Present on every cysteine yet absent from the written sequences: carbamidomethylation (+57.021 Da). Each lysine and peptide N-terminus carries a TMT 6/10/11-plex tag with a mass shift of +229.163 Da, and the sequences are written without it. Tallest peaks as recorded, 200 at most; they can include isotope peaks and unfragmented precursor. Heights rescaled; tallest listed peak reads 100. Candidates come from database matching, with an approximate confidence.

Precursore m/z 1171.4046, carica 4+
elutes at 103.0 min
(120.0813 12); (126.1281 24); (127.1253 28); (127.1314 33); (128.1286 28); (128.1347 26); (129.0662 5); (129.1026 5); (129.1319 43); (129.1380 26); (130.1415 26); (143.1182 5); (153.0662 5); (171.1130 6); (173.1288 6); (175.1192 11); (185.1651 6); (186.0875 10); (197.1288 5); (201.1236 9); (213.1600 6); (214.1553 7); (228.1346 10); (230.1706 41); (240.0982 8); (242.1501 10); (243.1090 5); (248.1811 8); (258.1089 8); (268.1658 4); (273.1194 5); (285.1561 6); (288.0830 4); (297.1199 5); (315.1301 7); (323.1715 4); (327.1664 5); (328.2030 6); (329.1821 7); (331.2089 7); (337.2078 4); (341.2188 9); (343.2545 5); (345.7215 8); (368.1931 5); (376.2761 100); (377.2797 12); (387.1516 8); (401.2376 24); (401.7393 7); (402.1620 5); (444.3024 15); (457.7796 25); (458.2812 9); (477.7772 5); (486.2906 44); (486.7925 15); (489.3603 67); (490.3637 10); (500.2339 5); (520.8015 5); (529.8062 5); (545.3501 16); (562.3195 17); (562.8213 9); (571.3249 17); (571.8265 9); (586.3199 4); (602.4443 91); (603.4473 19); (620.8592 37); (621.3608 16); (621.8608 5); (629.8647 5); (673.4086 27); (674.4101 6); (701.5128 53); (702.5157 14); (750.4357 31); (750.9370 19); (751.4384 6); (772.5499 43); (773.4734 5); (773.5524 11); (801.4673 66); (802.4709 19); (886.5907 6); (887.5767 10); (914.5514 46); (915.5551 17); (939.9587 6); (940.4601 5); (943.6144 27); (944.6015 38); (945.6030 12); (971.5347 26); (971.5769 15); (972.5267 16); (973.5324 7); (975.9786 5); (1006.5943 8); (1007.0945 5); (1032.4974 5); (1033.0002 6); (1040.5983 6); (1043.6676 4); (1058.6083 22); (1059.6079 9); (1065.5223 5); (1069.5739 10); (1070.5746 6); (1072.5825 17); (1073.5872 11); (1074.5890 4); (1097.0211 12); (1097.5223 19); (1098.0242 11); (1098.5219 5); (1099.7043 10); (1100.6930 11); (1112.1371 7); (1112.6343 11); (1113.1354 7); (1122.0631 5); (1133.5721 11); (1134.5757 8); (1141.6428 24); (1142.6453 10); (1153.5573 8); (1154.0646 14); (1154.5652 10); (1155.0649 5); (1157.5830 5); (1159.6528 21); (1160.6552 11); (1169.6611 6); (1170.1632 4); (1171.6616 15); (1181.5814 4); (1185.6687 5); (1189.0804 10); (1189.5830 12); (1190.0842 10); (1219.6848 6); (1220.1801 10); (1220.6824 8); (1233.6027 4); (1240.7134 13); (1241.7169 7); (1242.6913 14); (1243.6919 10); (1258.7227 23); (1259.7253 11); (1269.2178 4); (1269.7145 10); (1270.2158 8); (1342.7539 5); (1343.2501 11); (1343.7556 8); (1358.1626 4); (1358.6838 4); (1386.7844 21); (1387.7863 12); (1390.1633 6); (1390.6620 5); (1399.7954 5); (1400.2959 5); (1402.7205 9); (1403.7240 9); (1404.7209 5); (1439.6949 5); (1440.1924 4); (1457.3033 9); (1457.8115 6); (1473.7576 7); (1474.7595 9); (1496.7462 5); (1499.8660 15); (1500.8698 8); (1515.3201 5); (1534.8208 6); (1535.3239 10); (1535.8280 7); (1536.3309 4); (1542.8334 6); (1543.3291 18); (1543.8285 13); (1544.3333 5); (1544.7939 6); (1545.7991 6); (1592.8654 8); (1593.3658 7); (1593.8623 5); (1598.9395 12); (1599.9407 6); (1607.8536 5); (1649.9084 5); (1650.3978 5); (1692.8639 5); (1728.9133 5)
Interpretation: TLTQQLGSTVQLVGDDLFVTNPDRLQSGIEQGVGNAVLIK - 99%
PTMs: only the fixed ones; Chemical formula: C200[13C]8H347N53[15N]2O66; Bonds covered: 25 of 39; Protein: Enolase (eno, Q31QJ8); Location: 300-339; Taxon: Synechococcus elongatus; Neutral mass: 4681.589 Da
Fragment assignments: 120.08: imm. F, 126.13: reporter, 127.13: reporter, 127.13: reporter, 128.13: reporter, 128.13: reporter, 129.13: reporter, 129.14: reporter, 130.14: reporter, 143.12: int. LG-CO, 171.11: int. LG, 173.13: int. TV-CO, 185.17: int. LV-CO, 186.09: int. QG, 201.12: int. TV, 213.16: int. LV, 214.16: int. QL-CO, 228.13: int. VQ, 230.17: cleaved tag, 240.10: int. EQ-H2O, 242.15: int. QL, 243.11: int. GNA, 258.11: int. EQ, 273.12: int. QSG, 285.16: int. QGV, 288.08: int. GDD, 297.12: int. EQG-H2O, 315.13: int. EQG, 329.18: int. TVQ, 341.22: int. VQL, 376.28: y1, 377.28: y1 M+1, 387.15: int. VGDD, 444.30: b2, 489.36: y2, 490.36: y2 M+1, 545.35: b3, 602.44: y3, 603.45: y3 M+1, 673.41: b4, 674.41: b4 M+1, 701.51: y4, 702.52: y4 M+1, 772.55: y5, 773.47: a5, 773.55: y5 M+1, 801.47: b5, 802.47: b5 M+1, 886.59: y6, 914.55: b6, 915.56: b6 M+1, 943.61: y7, 971.53: y25^3, 971.58: b7, 1040.60: b8-H2O, 1058.61: b8, 1059.61: b8 M+1, 1099.70: y9, 1112.14: y19^2, 1112.63: y19^2 M+1, 1113.14: y19^2 M+2, 1141.64: b9-H2O, 1142.65: b9-H2O M+1, 1159.65: b9, 1160.66: b9 M+1, 1219.68: y21^2, 1220.18: y21^2 M+1, 1220.68: y21^2 M+2, 1240.71: b10-H2O, 1241.72: b10-H2O M+1, 1258.72: b10, 1259.73: b10 M+1, 1269.22: y22^2, 1269.71: y22^2 M+1, 1270.22: y22^2 M+2, 1342.75: y23^2, 1343.25: y23^2 M+1, 1343.76: y23^2 M+2, 1386.78: b11, 1387.79: b11 M+1, 1499.87: b12, 1500.87: b12 M+1, 1542.83: y27^2, 1543.33: y27^2 M+1, 1543.83: y27^2 M+2, 1544.33: y27^2 M+3, 1598.94: b13, 1599.94: b13 M+1

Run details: Sampled organism(s): Synechococcus elongatus PCC 7942 = FACHB-805. The study installs and optimizes an orthogonal degron system for inducible, controlled protein degradation in the cyanobacterium Synechococcus elongatus PCC 7942. Proteome-wide effects were assessed by TMT-labelled quantitative proteomics comparing uninduced cultures with cultures induced for 2 h and 4 h, three replicates each, all multiplexed in one run. Sample conditions: strain: PCC 7942; method: TMT labelling, nanoLC-MS/MS Q Exactive HF-X, HCD DDA; mixed conditions: uninduced, 2 h induced, 4 h induced degron system (3 replicates each). Proteolysis was carried out with trypsin.